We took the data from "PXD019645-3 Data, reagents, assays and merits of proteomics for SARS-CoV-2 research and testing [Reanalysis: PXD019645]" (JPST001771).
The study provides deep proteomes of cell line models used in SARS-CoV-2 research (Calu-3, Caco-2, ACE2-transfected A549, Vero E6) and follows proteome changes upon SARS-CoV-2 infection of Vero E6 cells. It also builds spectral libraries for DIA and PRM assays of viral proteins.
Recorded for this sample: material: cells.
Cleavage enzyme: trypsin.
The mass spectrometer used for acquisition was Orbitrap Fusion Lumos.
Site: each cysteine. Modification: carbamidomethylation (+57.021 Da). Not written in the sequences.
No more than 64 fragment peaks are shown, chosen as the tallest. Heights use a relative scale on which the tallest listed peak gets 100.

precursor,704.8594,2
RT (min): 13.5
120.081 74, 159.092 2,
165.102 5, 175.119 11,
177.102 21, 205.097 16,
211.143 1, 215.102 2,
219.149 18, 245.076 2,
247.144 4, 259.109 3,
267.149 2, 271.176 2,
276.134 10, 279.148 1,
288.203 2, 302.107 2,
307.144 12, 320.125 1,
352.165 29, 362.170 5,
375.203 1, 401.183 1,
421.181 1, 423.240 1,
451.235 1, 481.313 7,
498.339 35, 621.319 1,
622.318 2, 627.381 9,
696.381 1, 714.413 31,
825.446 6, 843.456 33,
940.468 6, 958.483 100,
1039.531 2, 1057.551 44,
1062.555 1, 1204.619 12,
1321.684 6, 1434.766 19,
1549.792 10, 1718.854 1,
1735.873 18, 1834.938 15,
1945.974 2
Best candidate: GFFVDESEPLLR
Assignment confidence: high
Modified residues: none | Calculated mass: 1407.7034 Da | Explained intensity: 80% | Precursor neutral mass: 1407.704 Da | Stretches of unproven order: G1-F2, P9-L10
Assigned peaks: 120.081 imm(F) | 175.119 y1 | 177.102 a2 | 205.097 b2 | 211.143 internal PL | 215.102 internal VD | 219.149 internal FV-CO | 245.076 internal DE | 247.144 internal FV | 271.176 y2-NH3 | 288.203 y2 | 352.165 b3 | 362.170 internal FVD | 423.240 a4 | 451.235 b4 | 481.313 y4-NH3 | 498.339 y4 | 627.381 y5 | 714.413 y6 | 825.446 y7-H2O | 843.456 y7 | 940.468 y8-H2O | 958.483 y8 | 1039.531 y9-H2O | 1057.551 y9 | 1204.619 y10